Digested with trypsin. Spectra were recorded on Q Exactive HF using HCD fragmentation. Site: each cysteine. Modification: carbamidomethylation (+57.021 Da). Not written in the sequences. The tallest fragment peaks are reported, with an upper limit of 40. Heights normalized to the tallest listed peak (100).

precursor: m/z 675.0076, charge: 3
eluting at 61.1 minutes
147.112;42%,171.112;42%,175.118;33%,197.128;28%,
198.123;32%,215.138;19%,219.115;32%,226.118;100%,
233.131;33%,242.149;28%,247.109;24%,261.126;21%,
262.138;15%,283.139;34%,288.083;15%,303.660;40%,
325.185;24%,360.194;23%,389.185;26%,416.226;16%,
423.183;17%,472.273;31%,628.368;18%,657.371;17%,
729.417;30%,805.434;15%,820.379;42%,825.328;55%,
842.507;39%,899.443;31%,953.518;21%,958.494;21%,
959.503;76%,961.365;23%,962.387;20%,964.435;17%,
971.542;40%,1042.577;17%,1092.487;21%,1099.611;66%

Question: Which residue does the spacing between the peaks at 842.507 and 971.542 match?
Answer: Delta = 129.035; match: glutamate (E) (residue mass 129.043).

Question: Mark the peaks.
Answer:
| m/z | ion |
|---|---|
| 147.112 | y1 +K |
| 262.138 | y2 +D |
| 472.273 | y4 +PL |
| 628.368 | y5 +R |
| 729.417 | y6 +T |
| 842.507 | y7 +L |
| 971.542 | y8 +E |
| 1042.577 | y9 +A |
| 1099.611 | y10 +G |
| 899.443 | y18^2 |
| 226.118 | b2 +PQ |
| 283.139 | b3 +G |
| 825.328 | b9 |
| 953.518 | y8-H2O |
| 198.123 | a2 |
| 197.128 | internal LT-H2O |
| 215.138 | internal LT |

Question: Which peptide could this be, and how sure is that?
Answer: PQGPSADGDVGAELTRPLDK
Est. probability: 0.99

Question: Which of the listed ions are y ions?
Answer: y1, y2, y4, y5, y6, y7, y8, y9, y10 and y18.

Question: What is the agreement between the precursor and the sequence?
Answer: Since the calculated m/z is 675.0079, the error works out to -0.4 ppm.

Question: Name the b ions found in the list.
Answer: b2, b3 and b9.

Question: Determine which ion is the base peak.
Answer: The ion at m/z 226.118 is b2, corresponding to the first 2 residues (PQ), charge 1+.